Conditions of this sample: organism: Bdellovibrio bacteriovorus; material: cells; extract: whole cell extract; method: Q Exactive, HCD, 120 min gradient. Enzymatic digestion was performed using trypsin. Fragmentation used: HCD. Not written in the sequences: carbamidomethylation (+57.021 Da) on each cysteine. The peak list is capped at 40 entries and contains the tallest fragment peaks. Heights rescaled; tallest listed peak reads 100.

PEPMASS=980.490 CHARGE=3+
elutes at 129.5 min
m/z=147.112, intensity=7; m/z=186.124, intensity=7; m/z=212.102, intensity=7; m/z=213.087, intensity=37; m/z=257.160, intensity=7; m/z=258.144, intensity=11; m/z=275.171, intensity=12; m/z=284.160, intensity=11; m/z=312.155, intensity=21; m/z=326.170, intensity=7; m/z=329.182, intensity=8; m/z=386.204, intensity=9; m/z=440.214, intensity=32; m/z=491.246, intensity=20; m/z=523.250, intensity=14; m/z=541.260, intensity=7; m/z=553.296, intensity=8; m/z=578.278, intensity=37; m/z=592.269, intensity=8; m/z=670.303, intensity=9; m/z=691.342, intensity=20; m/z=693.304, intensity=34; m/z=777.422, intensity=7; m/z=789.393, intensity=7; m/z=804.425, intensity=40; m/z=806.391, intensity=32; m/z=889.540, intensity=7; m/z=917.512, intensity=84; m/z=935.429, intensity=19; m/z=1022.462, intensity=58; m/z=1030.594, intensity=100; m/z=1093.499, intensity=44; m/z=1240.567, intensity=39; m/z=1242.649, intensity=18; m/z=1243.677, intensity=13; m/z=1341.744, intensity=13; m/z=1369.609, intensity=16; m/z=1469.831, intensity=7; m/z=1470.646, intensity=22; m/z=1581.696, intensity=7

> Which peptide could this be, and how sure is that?
KGQYDVLILPDVQTEFASELDSSEQK (0.99)

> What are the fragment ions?
ion	m/z
y1	147.112
b2	186.124
internal PD	213.087
y2-H2O	257.160
y2-NH3	258.144
y2	275.171
internal PDV	312.155
internal LPD	326.170
internal VQT	329.182
y3-H2O	386.204
internal PDVQ	440.214
y4	491.246
internal PDVQT	541.260
y5	578.278
b5	592.269
internal PDVQTE	670.303
b6	691.342
y6	693.304
b7	804.425
y7	806.391
b8	917.512
y8	935.429
y9	1022.462
b9	1030.594
y10	1093.499
y11	1240.567
b12	1341.744
y12	1369.609
y13	1470.646
y14-NH3	1581.696

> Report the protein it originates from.
Transcriptional regulator (LysR family) (lysR, Q6MNZ2, Bdellovibrio bacteriovorus), residues 94 to 119.

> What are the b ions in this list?
b2, b5, b6, b7, b8, b9 and b12.